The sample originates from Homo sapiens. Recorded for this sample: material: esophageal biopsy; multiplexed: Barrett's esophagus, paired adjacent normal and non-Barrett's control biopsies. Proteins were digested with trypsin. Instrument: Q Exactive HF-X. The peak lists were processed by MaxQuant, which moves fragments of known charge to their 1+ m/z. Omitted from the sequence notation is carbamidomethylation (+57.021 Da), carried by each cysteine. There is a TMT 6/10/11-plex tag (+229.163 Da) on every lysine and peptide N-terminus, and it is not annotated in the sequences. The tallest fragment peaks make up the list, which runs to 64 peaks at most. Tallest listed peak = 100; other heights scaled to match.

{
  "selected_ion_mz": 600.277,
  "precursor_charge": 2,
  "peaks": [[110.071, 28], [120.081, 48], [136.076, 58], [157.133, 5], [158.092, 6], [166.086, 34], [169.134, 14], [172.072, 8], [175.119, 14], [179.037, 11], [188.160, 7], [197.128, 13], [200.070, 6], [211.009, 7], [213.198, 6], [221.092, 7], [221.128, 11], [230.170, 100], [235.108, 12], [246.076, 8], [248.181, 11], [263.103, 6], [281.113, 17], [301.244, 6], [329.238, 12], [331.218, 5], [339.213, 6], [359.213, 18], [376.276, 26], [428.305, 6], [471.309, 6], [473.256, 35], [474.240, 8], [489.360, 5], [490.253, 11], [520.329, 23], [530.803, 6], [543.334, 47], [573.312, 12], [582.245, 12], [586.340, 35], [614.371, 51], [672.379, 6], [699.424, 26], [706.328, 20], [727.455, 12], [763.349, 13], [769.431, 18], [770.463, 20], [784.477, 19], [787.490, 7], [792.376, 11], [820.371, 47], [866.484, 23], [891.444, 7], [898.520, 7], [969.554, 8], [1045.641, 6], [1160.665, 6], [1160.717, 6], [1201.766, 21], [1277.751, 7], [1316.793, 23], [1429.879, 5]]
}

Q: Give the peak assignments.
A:
230.170: cleaved tag
120.081: imm F
820.371: b6
166.086: y1
706.328: b4
359.213: b1
281.113: y2
763.349: b5
490.253: b2
792.376: a6
263.103: y2-H2O
331.218: a1

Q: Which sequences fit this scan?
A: {"EMTDGGVDF": 0.99}

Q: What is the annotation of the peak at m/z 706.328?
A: You are looking at b4 at m/z 706.328, which corresponds to the first 4 residues (EMTD), charge 1+.

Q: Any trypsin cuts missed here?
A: Missed cleavages: none.

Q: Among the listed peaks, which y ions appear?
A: y1 and y2.

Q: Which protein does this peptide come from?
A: Alcohol dehydrogenase 1A (ADH1A, P07327), residues 257 to 265; it is shared, with other genes numbering 2.